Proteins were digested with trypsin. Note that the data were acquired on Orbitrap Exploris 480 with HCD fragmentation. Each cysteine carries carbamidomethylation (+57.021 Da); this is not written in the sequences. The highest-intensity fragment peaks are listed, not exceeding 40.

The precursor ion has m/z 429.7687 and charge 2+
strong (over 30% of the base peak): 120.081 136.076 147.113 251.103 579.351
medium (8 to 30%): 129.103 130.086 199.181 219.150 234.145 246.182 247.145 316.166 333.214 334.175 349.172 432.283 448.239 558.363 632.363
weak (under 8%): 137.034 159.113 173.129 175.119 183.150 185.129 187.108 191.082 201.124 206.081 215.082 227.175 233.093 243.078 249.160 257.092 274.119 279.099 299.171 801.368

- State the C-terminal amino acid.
  Lysine (K).

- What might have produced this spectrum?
    ILALVN[Deamidated]SK (confidence 99%)

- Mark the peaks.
  * 129.10 = y1-18
* 130.09 = y1-17
* 147.11 = y1
* 199.18 = a2
* 227.18 = b2
* 234.15 = y2
* 349.17 = y3
* 448.24 = y4
* 632.36 = y6